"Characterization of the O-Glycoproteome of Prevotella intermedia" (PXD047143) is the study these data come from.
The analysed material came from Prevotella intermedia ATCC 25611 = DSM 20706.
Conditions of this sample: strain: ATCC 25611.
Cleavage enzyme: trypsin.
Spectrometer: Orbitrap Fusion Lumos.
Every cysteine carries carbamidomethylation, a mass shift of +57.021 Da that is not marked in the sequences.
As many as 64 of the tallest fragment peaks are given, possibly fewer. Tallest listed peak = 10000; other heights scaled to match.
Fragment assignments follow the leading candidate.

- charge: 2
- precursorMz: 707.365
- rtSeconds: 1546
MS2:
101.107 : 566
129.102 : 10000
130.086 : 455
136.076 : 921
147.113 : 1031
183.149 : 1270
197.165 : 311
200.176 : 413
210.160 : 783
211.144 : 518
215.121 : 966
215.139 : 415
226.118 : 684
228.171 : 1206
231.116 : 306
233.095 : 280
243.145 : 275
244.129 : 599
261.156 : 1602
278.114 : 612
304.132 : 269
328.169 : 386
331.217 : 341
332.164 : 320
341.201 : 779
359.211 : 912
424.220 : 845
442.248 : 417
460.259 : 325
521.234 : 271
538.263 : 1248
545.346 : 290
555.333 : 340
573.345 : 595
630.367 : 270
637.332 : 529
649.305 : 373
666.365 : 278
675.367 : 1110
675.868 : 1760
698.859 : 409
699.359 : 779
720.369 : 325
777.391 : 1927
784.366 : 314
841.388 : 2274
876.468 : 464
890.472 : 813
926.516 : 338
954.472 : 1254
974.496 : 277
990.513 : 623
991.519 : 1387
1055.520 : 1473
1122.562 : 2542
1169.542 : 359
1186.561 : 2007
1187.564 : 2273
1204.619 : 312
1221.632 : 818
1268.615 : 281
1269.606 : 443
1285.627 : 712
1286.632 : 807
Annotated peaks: y(1) at 147.113; y(2) at 261.156; y(3) at 424.220; y(4) at 538.263; y(5) at 637.332; y(6) at 784.366; y(7) at 841.388; y(8) at 954.472; y(9) at 1055.520; y(10) at 1186.561; y(11) at 1285.627; b(2) at 228.171; b(3) at 359.211; b(4) at 460.259; b(5) at 573.345; b(6) at 630.367; b(8) at 876.468; b(9) at 990.513; y(1)-H2O at 129.102; y(1)-NH3 at 130.086; y(2)-H2O at 243.145; y(2)-NH3 at 244.129; y(4)-NH3 at 521.234; y(6)-CH4SO at 720.369; y(7)-CH4SO at 777.391; y(8)-CH4SO at 890.472; y(9)-CH4SO at 991.519; y(10)-CH4SO at 1122.562; y(10)-NH3 at 1169.542; y(11)-CH4SO at 1221.632; b(2)-H2O at 210.160; b(2)-NH3 at 211.144; b(3)-H2O at 341.201; b(4)-H2O at 442.248; b(5)-H2O at 555.333; b(9)-CH4SO at 926.516; a(1) at 101.107; a(2) at 200.176; a(3) at 331.217; a(5) at 545.346; prec-CH4SO²⁺ at 675.367; prec-NH3²⁺ at 698.859; int(TL) at 215.139; int(VM) at 231.116; int(MT) at 233.095; int(NY) at 278.114; int(GM[Oxidation]V) at 304.132; int(VMT) at 332.164; Y immonium at 136.076; prec-CH4SO²⁺ iso1 at 675.868; y(10) iso1 at 1187.564; y(11) iso1 at 1286.632
Proposed sequence: KVMTLGM[Oxidation]VNYNK
Probability: 99%
Modifications: oxidation on M7 | Formula: C61H104N16O18S2 | Residues the ladder does not order: none